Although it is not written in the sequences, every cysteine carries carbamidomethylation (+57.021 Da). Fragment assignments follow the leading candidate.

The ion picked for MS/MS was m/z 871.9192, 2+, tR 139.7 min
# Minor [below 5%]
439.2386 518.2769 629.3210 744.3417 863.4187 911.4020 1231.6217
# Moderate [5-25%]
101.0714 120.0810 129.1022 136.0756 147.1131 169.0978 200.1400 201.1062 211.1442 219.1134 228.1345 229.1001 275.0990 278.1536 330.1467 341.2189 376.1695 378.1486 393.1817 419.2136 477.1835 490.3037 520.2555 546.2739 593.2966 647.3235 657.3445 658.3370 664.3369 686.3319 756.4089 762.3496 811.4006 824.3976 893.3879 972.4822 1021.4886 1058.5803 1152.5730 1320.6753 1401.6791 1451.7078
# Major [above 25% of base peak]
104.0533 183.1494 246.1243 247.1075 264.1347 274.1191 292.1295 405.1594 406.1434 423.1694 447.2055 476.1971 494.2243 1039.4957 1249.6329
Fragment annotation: y1+ 147.11 | y2+ 278.15 | y3+ 393.18 | y4+ 494.22 | y5+ 593.30 | y6+ 664.34 | y7+ 811.40 | y9+ 1039.50 | y9++ 520.26 | y10+ 1152.57 | y12+ 1320.68 | y13+ 1451.71 | b2+ 292.13 | b3+ 423.17 | y1-H2O+ 129.10 | y9-H2O+ 1021.49 | b2-H2O+ 274.12 | b2-NH3+ 275.10 | b3-H2O+ 405.16 | b3-NH3+ 406.14 | b4-H2O+ 476.20 | b4-NH3+ 477.18 | b6-H2O+ 686.33 | b11-H2O+ 1231.62 | a1+ 101.07 | a2+ 264.13 | parent-NH3++ 863.42 | int. AP 169.10 | int. PL-CO 183.15 | int. PM-CO 201.11 | int. PL 211.14 | int. FA 219.11 | int. PM 229.10 | int. PMF 376.17 | int. PLPM 439.24 | int. PMFA 447.21 | int. PMFAV 546.27 | int. PMFAVT 647.32 | int. PLPMFA 657.34 | immonium M 104.05 | immonium F 120.08 | immonium Y 136.08
Likeliest peptide: QYMAPLPMFAVTDMK
Assignment confidence: secure, 99%
Modified residues: none
Precursor mass error: -0.2 ppm
Share of listed intensity explained: 76%
Backbone bonds with an ion: 11 of 14
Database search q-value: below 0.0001
Protein match: alpha-mannosidase (DPMN_035724, A0A9D4M9P2)
Location: 1169-1183
Measured neutral mass: 1741.824 Da
Stretches of unproven order: Q1-Y2, A4-P5, P7-M8

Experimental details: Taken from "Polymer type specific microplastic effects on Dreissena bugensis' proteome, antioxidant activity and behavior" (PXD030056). The origin of the sample is Dreissena rostriformis bugensis. The sample: material: digestive gland. Protease for the digest: trypsin. Acquisition instrument: Q Exactive HF-X.